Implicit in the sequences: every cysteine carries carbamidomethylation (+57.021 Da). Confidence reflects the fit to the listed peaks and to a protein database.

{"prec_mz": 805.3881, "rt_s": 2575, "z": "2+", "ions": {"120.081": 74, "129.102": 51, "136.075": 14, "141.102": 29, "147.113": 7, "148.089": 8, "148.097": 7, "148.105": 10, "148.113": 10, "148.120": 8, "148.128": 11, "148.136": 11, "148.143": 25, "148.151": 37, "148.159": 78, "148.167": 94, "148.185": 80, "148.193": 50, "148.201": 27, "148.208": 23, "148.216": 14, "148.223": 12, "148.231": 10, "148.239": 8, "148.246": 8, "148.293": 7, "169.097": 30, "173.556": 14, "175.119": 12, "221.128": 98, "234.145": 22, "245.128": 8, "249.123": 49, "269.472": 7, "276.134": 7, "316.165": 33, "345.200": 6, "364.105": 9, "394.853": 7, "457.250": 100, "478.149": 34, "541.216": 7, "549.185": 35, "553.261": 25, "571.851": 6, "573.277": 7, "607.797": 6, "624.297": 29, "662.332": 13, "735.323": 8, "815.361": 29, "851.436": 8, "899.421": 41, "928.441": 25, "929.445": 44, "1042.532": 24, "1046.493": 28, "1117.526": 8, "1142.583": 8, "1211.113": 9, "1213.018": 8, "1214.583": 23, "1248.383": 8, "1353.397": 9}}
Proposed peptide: TFFPAFFQAFGDSK
Confidence in the match: 99%
Close rivals: none
PTMs: none; Chemical formula: C80H104N16O20; Intensity explained: 34%; Backbone bonds with an ion: 9 of 13
Assigned peaks: 120.081 is imm(F), 129.102 is y1-H2O, 147.113 is y1, 221.128 is a2, 234.145 is y2, 249.123 is b2, 276.134 is int(AFG), 316.165 is int(FPA), 553.261 is y5, 607.797 is y11^2, 624.297 is y6, 662.332 is int(PAFFQA), 735.323 is y7-NH3, 899.421 is y8, 1046.493 is y9, 1117.526 is y10, 1214.583 is y11

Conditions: enzyme=trypsin. Instrument for these spectra: Orbitrap Fusion.